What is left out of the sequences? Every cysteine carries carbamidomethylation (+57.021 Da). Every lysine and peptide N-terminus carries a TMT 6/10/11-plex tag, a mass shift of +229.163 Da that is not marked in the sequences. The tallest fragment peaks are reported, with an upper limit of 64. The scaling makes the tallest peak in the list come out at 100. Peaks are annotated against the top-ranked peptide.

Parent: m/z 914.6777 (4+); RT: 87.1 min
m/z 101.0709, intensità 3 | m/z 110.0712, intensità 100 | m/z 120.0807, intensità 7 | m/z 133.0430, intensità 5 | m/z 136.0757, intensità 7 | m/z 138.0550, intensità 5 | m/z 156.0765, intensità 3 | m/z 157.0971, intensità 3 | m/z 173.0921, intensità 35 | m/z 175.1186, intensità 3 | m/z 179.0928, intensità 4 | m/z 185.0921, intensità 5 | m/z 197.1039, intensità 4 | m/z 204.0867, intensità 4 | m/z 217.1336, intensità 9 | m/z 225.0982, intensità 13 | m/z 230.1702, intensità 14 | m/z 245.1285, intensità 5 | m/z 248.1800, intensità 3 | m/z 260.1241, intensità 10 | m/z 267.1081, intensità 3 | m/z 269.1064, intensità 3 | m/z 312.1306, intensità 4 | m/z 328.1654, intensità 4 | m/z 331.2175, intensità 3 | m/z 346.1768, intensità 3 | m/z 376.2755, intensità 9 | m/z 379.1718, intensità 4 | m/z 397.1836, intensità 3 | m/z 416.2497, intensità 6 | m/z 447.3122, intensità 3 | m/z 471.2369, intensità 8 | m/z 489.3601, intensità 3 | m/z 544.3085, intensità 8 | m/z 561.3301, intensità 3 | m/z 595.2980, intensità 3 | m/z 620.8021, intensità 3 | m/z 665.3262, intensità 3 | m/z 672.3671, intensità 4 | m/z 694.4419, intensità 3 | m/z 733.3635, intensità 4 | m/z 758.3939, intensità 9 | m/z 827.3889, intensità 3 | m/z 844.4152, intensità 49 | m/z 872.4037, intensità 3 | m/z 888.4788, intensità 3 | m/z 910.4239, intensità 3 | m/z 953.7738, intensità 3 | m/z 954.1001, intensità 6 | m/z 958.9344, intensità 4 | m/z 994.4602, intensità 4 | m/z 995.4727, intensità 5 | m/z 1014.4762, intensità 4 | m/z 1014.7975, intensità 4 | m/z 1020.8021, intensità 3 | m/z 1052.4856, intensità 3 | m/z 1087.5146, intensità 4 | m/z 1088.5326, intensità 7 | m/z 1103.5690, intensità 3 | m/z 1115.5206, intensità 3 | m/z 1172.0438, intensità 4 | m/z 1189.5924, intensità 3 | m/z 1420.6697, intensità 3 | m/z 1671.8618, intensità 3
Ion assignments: 173.0921 [y2+], 260.1241 [y3+], 397.1836 [y4+], 416.2497 [b1+], 544.3085 [b2+], 672.3671 [b3+], 844.4152 [b5+], 1088.5326 [b7+], 1189.5924 [b8+], 958.9344 [b14++], 994.4602 [b15++], 1172.0438 [b18++], 827.3889 [b19+++], 953.7738 [b22+++], 379.1718 [y4-H2O+], 995.4727 [y10-H2O+], 910.4239 [parent-NH3++++], 157.0971 [SP-CO internal], 185.0921 [SP internal], 197.1039 [SH-CO internal], 217.1336 [PF-CO internal], 225.0982 [SH internal], 245.1285 [PF internal], 267.1081 [HE internal], 269.1064 [MH internal], 312.1306 [SHS internal], 328.1654 [PFT-H2O internal], 346.1768 [PFT internal], 101.0709 [Imm-Q], 110.0712 [Imm-H], 120.0807 [Imm-F], 133.0430 [Imm-C(cam)], 136.0757 [Imm-Y], 230.1702 [tag ion], 954.1001 [b22+++ isotope]
Match: WQQGDPFTCAVMHEALQNHYTDLSLSHSPG (almost certain)
Formula: C157[13C]4H236N43[15N]O50S2
Calculated mass: 3654.6823 Da
Error: -0.2 ppm
Cleavages seen: 14 of 29
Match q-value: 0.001
Measured neutral mass: 3654.682 Da
Stretches of unproven order: G4-D5, P6-F7, C9-E14, L16-N18, Y20-D22, L23-S26, P29-G30

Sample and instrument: The sample was taken from Canis lupus. Recorded for this sample: material: serum. Proteins were digested with trypsin. The mass spectrometer used for acquisition was Q Exactive.